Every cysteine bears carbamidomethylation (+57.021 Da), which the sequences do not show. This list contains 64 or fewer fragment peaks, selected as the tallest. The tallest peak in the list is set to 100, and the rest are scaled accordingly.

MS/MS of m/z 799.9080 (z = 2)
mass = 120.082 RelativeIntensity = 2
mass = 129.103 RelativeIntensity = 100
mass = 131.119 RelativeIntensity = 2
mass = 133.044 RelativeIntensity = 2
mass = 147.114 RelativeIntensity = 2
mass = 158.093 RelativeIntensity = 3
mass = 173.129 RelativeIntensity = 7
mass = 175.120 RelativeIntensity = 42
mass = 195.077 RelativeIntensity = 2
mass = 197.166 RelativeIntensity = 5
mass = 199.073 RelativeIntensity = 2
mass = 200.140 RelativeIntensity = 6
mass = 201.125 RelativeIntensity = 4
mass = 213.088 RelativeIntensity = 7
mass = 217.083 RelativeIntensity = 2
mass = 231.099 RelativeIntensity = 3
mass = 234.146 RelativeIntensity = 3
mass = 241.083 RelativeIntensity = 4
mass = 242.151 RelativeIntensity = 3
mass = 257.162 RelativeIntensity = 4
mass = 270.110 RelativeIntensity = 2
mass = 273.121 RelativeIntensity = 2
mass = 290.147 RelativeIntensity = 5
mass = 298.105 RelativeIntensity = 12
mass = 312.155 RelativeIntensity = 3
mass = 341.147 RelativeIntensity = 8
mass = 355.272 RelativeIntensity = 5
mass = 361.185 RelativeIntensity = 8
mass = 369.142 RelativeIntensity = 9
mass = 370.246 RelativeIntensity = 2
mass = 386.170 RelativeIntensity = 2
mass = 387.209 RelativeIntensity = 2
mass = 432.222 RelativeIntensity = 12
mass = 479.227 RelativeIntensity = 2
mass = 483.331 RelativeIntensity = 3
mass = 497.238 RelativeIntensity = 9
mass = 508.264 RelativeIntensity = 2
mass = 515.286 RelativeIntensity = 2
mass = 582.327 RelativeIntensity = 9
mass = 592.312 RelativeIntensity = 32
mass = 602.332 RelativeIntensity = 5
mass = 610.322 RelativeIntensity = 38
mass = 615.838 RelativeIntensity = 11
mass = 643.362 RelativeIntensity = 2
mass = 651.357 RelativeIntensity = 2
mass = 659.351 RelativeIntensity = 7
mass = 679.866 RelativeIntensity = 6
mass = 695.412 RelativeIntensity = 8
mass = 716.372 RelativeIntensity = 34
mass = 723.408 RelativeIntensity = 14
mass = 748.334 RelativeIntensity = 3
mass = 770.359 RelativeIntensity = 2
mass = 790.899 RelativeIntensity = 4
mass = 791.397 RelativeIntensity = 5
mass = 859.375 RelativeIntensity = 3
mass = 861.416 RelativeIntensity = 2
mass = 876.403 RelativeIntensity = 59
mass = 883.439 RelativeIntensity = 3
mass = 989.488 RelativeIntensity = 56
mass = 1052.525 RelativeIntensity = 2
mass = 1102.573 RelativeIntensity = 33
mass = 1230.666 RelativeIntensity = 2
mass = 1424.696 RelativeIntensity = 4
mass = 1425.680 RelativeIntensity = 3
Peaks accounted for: y1 175.120, y2 290.147, y3 361.185, y4 432.222, y6 602.332, y7 659.351, y8 716.372, y9 876.403, y10 989.488, y11 1102.573, y12 1230.666, y12 2+ 615.838, y13 2+ 651.357, y14 2+ 679.866, b2 241.083, b3 298.105, b4 369.142, b5 497.238, b6 610.322, b7 723.408, b8 883.439, b15 1424.696, y1-NH3 158.093, y2-NH3 273.121, y9-NH3 859.375, b5-H2O 479.227, b6-H2O 592.312, a2 213.088, a3 270.110, a4 341.147, a6 582.327, a7 695.412, precursor-H2O 2+ 790.899, precursor-NH3 2+ 791.397, internal-AK 200.140, internal-GIA 242.151, internal-GAK 257.162, internal-KLL 355.272, internal-GAKL 370.246, internal-LLC 387.209, imm. C(cam) 133.044
Putative peptide: (-17.03)-QEGAKLLCGGGIAADR
Probability: 0.99
Mods: cyclisation to pyroglutamate on the N-terminus
Calculated mass: 1597.7882 Da
Error: +8.3 ppm
Intensity explained: 75%
Organism: Homo sapiens
Observed mass: 1597.801 Da
Residues whose order the peaks leave open: Q1-E2, G11-I12

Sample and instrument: The biological source of the sample is Homo sapiens. Sample details: method: Q Exactive, LC-MS/MS. Digestion: trypsin. Peptide fragmentation: HCD.